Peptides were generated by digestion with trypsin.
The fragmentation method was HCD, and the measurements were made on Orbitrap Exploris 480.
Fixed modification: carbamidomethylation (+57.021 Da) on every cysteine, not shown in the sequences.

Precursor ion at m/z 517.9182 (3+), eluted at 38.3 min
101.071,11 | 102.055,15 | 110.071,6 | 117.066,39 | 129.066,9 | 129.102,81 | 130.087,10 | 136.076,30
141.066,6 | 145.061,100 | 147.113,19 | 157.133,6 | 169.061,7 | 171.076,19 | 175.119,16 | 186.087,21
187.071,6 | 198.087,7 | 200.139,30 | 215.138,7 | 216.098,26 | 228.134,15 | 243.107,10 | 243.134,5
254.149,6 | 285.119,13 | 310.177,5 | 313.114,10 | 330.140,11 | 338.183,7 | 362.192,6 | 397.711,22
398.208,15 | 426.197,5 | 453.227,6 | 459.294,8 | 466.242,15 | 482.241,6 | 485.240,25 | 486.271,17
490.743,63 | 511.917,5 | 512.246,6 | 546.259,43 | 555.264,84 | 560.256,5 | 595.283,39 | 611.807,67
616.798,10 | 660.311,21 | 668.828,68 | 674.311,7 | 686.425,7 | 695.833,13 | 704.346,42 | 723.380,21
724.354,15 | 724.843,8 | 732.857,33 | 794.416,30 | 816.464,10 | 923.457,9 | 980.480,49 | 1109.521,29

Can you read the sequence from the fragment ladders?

Charge 3+ and m/z 517.9182 put the neutral mass of the precursor at 1550.733 Da.

y ladder as read from the C-terminus, with water plus a proton (19.018) as the base:
y1 175.119: +156.101 = R
y2 338.183: +163.064 = Y
y3 466.242: +128.059 = Q
y4 595.283: +129.041 = E
y5 723.380: +128.097 = K
y6 794.416: +71.036 = A
y7 923.457: +129.041 = E
y8 980.480: +57.023 = G
y9 1109.521: +129.041 = E
MH+ - last y ion: 442.22 = residues left unassigned

b ions: N-terminus first, starting mass one proton (1.007):
b2 145.061: +144.054 = a gap that could be G + S
b3 216.098: +71.037 = A
b4 330.140: +114.042 = N

Across the two ladders, b 330.140 to the complement of y 1109.521: 113.09 = L/I

The steps fix [gap 144.054]ANLEGEAKEQYR, where a mass stands for residues that they leave open. I and L are not distinguished.

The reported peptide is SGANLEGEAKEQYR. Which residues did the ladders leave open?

144.054 = SG (calculated 144.053)
Whole peptide: calculated 1550.732 Da, measured 1550.733.

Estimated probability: 0.99
Labelled peaks: imm. Q at 101.071, imm. E at 102.055, a2+ at 117.066, internal GA at 129.066, imm. Y at 136.076, b2+ at 145.061, internal EG-H2O at 169.061, y1+ at 175.119, internal AN at 186.087, internal EG at 187.071, b3-H2O+ at 198.087, internal AK at 200.139, internal LE-CO at 215.138, b3+ at 216.098, internal NL at 228.134, internal GAN at 243.107, internal LE at 243.134, b4-NH3+ at 313.114, b4+ at 330.140, y2+ at 338.183, y5++ at 362.192, y6++ at 397.711, b5-NH3+ at 426.197, y7-H2O++ at 453.227, y3+ at 466.242, y8++ at 490.743, prec-H2O+++ at 511.917, prec-NH3+++ at 512.246, y9-H2O++ at 546.259, y9++ at 555.264, y4+ at 595.283, y10++ at 611.807, y11-NH3++ at 660.311, y11++ at 668.828, y12-NH3++ at 695.833, y12++ at 704.346, y5+ at 723.380, y13++ at 732.857, y6+ at 794.416, y7+ at 923.457, y8+ at 980.480, y9+ at 1109.521